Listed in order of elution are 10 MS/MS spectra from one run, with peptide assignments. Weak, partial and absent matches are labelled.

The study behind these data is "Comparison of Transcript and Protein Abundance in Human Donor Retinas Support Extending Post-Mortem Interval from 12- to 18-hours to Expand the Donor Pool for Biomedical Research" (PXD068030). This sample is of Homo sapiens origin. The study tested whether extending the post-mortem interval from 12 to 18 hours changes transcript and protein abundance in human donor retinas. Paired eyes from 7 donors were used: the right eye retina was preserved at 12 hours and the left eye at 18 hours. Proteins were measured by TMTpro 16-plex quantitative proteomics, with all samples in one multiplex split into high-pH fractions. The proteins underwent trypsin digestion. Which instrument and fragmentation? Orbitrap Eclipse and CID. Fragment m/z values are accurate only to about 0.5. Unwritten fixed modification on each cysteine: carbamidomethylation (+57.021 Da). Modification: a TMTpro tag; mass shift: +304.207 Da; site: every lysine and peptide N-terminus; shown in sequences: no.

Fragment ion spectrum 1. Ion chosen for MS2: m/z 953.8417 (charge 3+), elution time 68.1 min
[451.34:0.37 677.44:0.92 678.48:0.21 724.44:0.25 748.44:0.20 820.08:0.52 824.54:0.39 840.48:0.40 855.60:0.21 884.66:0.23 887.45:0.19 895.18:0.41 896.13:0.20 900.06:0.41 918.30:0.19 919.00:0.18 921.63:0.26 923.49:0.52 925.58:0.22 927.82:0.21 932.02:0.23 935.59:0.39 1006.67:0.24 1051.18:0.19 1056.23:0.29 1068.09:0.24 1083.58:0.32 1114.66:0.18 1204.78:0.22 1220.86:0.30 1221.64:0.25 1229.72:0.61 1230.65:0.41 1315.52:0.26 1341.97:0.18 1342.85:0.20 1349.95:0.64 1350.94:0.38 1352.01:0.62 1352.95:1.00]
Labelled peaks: 451.34 y1 +K, 724.44 y3 +SW, 887.45 y4 +Y, 1006.67 y11++, 1056.23 y12++ +V, 748.44 b4, 820.08 b9++, 884.66 b10++ +E, 1068.09 b13++ +FGY, 1204.78 b15++ +SW, 1220.86 y7 or y15++
Best hit: ISQDVDKEDEFGYSWK at M+1
Confidence: favoured, 75%

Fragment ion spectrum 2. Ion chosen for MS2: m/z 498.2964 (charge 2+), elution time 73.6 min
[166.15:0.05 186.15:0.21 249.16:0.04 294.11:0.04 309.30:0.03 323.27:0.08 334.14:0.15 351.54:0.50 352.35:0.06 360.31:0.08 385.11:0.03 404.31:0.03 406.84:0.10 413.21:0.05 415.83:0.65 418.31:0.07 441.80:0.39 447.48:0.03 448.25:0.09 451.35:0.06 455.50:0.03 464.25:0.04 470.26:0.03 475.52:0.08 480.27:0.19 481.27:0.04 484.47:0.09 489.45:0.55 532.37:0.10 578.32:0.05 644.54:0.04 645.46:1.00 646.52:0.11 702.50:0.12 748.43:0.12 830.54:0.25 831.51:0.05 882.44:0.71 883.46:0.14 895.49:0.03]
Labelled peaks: 166.15 y1 +F, 294.11 y2 +Q, 464.25 y4 +IG, 578.32 y6 +GG, 418.31 b1 +L, 532.37 b3 +GG, 645.46 b4 +I, 702.50 b5 +G, 830.54 b6 +Q, 334.14 y3-NH3, 447.48 a2, 489.45 precursor-H2O++, 646.52 b4 iso1, 831.51 b6 iso1
Best hit: LGGIGQF
Confidence: secure, 99%
Protein: ATP-dependent RNA helicase A (DHX9, Q08211)
Order not fixed by the main ion series: none

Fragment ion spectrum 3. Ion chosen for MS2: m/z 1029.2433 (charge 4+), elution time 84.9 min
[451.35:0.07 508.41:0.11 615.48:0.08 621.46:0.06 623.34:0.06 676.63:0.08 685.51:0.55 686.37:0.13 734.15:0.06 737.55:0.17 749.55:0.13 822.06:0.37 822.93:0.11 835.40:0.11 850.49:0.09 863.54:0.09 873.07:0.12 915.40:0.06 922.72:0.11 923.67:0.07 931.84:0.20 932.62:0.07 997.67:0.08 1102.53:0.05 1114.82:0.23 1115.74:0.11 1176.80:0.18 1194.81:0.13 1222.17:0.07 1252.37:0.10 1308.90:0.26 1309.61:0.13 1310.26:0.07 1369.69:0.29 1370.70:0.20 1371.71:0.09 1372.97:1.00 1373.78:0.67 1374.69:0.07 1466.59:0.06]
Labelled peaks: 451.35 y1 +K, 508.41 y2 +G, 623.34 y3 +D, 737.55 y4 +N, 850.49 y5 +L, 1369.69 y9, 685.51 y9++, 749.55 y10++ +Q, 863.54 y12++ +DL, 822.06 b11++, 1114.82 b16++, 1194.81 b17++ +C, 1252.37 b18++ +D, 1308.90 b19++ +L, 1372.97 b20++ +Q, 1370.70 y9 iso1
Best hit: CFPGYLSVEERPCQSLCDLQPDFCLNDGK at M+1
Confidence: probable, 90%
Protein: Interphotoreceptor matrix proteoglycan 2 (IMPG2, Q9BZV3)
Order not fixed by the main ion series: C1-R11, P12-L16, P21-C24

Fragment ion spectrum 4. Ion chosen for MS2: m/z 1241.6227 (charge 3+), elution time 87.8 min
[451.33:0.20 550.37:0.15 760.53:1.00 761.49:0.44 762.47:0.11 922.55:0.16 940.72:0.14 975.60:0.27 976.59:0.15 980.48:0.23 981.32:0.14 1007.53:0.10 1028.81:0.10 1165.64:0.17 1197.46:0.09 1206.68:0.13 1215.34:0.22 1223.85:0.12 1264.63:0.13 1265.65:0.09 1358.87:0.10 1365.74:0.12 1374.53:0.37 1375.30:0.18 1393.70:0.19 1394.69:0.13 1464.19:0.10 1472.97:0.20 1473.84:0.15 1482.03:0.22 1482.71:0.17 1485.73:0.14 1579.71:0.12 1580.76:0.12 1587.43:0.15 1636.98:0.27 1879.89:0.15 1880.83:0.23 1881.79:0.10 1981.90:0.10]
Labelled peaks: 451.33 y1 +K, 550.37 y2 +V, 760.53 y4 +PI, 975.60 y6 +SQ, 1028.81 y15++, 1007.53 b8, 1264.63 b11 +SGI, 1393.70 b12 +E, 1579.71 b13 +W, 1879.89 b16 +SNV, 940.72 b16++, 1223.85 b21++, 1374.53 b23++ +DW, 1482.03 b25++ +SQ, 761.49 y4 iso1, 976.59 y6 iso1, 1265.65 b11 iso1, 1394.69 b12 iso1, 1580.76 b13 iso1
Best hit: ALSDGN(+0.98)GSSGIEWSNVTSSQYDWSQPIVK at M+1
Confidence: probable, 85%
Protein: DmX-like protein 2 (DMXL2, Q8TDJ6)
Order not fixed by the main ion series: A1-S8, S9-I11, N15-V16, T17-Y21, D22-W23, S24-Q25, P26-I27

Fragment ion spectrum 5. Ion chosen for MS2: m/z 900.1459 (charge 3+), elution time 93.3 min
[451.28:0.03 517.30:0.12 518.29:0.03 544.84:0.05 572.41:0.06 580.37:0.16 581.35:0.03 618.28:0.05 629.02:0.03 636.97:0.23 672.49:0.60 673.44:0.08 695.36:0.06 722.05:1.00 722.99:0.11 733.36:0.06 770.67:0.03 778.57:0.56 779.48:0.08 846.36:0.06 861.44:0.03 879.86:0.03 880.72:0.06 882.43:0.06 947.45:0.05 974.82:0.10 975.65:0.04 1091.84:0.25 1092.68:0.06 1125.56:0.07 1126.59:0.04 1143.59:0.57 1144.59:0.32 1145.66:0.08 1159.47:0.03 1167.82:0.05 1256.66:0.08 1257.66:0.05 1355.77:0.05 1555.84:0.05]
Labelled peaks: 517.30 y4, 618.28 y5 +T, 733.36 y6 +D, 846.36 y7 +L, 947.45 y8 +T, 1143.59 y10 +PV, 572.41 y10++, 1256.66 y11 +L, 629.02 y11++, 1355.77 y12 +V, 770.67 y14++ +IA, 695.36 b4, 1159.47 b10, 580.37 b10++, 636.97 b11++ +I, 672.49 b12++ +A, 722.05 b13++ +V, 1555.84 b14 +L, 778.57 b14++, 1091.84 b20++, 1125.56 y10-H2O, 974.82 b18-H2O++, 861.44 a6, 518.29 y4 iso1, 1144.59 y10 iso1, 1257.66 y11 iso1
Best hit: N(+0.98)SGMPPGAAAIAVLPVTLDTPMNR
Confidence: probable, 85%
Protein: Dihydropteridine reductase (QDPR, P09417)
Order not fixed by the main ion series: N1-M4, P5-A10, P15-V16, P21-R24

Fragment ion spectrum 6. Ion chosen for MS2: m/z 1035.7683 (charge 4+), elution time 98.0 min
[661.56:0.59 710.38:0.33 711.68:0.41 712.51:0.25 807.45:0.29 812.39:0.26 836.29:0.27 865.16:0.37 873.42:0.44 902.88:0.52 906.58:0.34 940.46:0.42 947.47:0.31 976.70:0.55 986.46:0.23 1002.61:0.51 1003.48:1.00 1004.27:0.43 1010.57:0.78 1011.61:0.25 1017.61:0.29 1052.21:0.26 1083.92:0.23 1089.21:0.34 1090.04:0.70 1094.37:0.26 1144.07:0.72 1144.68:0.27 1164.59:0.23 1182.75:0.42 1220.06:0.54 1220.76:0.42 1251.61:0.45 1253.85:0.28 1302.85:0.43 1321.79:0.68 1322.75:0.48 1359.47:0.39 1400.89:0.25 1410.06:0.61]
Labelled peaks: 1010.57 y6, 1321.79 y9 +PDV, 661.56 y9++, 1094.37 y16++, 1164.59 b8, 1251.61 b9 +S, 812.39 b12++ +PQF, 976.70 b15++ +SQI, 1302.85 b20++, 1359.47 b21++ +I, 1410.06 b22++ +T, 986.46 b7-H2O, 1400.89 b22-H2O++, 1011.61 y6 iso1, 1322.75 y9 iso1
Best hit: VEAVDADCSPQFSQICSYEIITPDVPFTVDK at M+1
Confidence: uncertain, 60%

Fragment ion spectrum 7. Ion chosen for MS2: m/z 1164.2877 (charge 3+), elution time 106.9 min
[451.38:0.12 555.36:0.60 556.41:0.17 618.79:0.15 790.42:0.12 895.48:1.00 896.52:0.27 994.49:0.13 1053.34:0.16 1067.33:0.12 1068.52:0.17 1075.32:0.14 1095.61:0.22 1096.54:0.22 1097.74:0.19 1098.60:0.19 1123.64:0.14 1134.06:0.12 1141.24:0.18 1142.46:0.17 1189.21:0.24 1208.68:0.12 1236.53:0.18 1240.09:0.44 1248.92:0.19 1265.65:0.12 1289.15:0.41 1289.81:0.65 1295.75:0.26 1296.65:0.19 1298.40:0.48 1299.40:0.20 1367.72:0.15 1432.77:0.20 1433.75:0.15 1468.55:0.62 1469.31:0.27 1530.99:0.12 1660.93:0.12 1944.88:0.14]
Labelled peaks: 555.36 y5, 895.48 y8 +PQD, 994.49 y9 +V, 1095.61 y10 +T, 1208.68 y11 +I, 1295.75 y12 +S, 1432.77 y13 +H, 1660.93 y15 +DL, 790.42 b4, 1068.52 b6 +YD, 1367.72 b9 +SVL, 1944.88 b14, 1248.92 b19++, 1298.40 b20++ +V, 1468.55 b23++ +PQD, 1236.53 b8-H2O, 1189.21 b18-H2O++, 1289.15 b20-H2O++, 1240.09 b19-H2O++ or b19-NH3++, 556.41 y5 iso1, 896.52 y8 iso1, 1296.65 y12 iso1, 1433.75 y13 iso1
Best hit: LQDEYDSVLYSIVDLHSITVPQDPAVLR at M+1
Confidence: probable, 90%
Protein: Tryptophan--tRNA ligase, mitochondrial (WARS2, Q9UGM6)
Order not fixed by the main ion series: L1-E4, Y5-D6, S7-L9, Y10-V13, P21-D23, P24-R28

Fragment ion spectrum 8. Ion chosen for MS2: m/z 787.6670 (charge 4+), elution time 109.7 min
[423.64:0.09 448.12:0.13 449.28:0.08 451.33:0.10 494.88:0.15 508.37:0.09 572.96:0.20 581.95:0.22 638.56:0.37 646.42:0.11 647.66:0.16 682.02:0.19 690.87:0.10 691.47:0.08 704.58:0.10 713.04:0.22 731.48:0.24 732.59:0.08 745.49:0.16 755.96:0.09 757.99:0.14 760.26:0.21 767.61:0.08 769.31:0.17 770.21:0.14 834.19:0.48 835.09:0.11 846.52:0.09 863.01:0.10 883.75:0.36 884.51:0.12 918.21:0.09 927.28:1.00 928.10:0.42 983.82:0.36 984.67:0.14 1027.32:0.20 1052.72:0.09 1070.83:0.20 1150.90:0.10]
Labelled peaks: 883.75 y15++, 927.28 y16++ +S, 1027.32 y18++ +SL, 1070.83 y19++ +S, 1150.90 y20++ +C, 767.61 y20+++, 646.42 b3 +LLD, 745.49 b4 +V, 846.52 b5 +T, 834.19 y14++ or y22+++, 983.82 y17++ or b15++
Best hit: LLDVTCSSLSVTQEEAEELLQALHR at M+2
Confidence: probable, 90%
Protein: COMM domain-containing protein 9 (COMMD9, Q9P000)
Order not fixed by the main ion series: L1-D3, S8-L9, V11-R25

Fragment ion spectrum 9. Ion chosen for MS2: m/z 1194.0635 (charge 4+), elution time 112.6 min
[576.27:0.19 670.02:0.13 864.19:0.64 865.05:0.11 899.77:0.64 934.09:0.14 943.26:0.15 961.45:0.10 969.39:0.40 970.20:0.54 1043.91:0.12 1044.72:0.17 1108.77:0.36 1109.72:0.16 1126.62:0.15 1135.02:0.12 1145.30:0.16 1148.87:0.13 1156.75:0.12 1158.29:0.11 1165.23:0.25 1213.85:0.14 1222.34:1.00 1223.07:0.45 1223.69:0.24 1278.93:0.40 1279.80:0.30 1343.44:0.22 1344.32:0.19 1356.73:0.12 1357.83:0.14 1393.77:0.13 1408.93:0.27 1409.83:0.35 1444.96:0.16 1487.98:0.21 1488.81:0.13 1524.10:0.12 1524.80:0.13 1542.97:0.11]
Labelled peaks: 576.27 y4, 961.45 y8, 1222.34 y21++, 1278.93 y22++ +L, 1343.44 y23++ +E, 1408.93 y24++ +M, 1487.98 y26++ +SA, 1126.62 b7, 1356.73 b9 +TE, 864.19 b12++ +EQL, 1213.85 b19++, 1542.97 b25++
Best hit: TVFVEDMTEEQLASAMELPCGLTNLGNTCYMNATVQCIR at M+2
Confidence: uncertain, 55%

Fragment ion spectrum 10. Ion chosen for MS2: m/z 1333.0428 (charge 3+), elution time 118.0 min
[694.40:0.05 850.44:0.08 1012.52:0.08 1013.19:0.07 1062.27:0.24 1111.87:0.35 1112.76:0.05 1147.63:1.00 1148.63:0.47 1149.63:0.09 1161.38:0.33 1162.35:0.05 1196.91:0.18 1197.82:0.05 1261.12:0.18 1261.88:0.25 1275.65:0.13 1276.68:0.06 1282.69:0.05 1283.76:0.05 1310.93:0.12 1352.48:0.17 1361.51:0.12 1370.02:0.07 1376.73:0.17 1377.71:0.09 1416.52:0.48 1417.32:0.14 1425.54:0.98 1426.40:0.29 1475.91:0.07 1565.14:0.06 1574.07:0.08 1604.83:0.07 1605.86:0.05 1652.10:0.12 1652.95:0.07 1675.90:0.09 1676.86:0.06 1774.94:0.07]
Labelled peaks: 694.40 y6, 850.44 y8 +GV, 1147.63 y11 +PSL, 1275.65 y12 +Q, 1376.73 y13 +T, 1475.91 y14 +V, 1604.83 y15 +E, 1675.90 y16 +A, 1774.94 y17 +V, 1282.69 b8, 1062.27 b15++, 1111.87 b16++ +V, 1161.38 b17++ +V, 1196.91 b18++ +A, 1261.12 b19++ +E, 1310.93 b20++ +V, 1361.51 b21++ +T, 1425.54 b22++ +Q, 1574.07 b25++ +PSL, 1652.10 b27++ +GV, 1352.48 b21-H2O++, 1416.52 b22-H2O++, 1012.52 b14++ or a6, 1148.63 y11 iso1, 1276.68 y12 iso1, 1283.76 b8 iso1, 1377.71 y13 iso1, 1605.86 y15 iso1, 1676.86 y16 iso1
Best hit: LIHEQDLEWLQQADVVVAEVTQPSLGVGYELGR at M+1
Confidence: probable, 90%
Protein: 5-hydroxymethyl-dUMP N-hydrolase (DNPH1, O43598)
Order not fixed by the main ion series: L1-E8, W9-V15, P23-L25, G26-V27, G28-R33